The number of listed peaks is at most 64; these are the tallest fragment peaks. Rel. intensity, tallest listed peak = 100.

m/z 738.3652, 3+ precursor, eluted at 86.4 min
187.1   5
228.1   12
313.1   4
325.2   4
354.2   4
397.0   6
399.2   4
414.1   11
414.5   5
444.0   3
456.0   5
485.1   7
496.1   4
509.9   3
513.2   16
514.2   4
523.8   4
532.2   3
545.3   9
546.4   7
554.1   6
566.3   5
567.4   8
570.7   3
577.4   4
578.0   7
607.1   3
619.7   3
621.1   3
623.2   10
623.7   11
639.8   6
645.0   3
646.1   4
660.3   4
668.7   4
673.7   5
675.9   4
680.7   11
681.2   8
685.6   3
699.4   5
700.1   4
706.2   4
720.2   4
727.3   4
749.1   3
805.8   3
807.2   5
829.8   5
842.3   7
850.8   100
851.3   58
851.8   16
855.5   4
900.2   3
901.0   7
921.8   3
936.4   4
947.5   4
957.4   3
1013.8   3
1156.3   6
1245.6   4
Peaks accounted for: b2 at 187.1 | b4 at 414.1 | b5 at 513.2 | b5 isotope at 514.2 | y4 at 545.3 | y11 2+ at 623.7 | y5 at 660.3 | y12 2+ at 680.7 | y15 2+ at 850.8 | y17 2+ at 957.4 | y11 at 1245.6
Candidate: ADLNVPQDDAGNITEDTRIR
ID confidence: 90%
Other candidates: -
Modifications: none | Precursor error: +0.8 ppm | Explained intensity: 36% | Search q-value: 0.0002 | Species: Cupriavidus necator | Precursor neutral mass: 2212.074 Da | Stretches of unproven order: A1-D2, P6-D8, A10-E15, T17-R20

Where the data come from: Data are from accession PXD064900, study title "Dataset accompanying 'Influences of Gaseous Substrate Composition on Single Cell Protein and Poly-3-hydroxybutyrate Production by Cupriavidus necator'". Source organism: Cupriavidus necator H16. Sample details: strain: H16 (ATCC 17699); material: cell pellet; medium: defined minimal medium DSM 55 modified. Enzyme used for proteolysis: trypsin. Spectra from Orbitrap Fusion Lumos. Fragment m/z values are accurate only to about 0.5.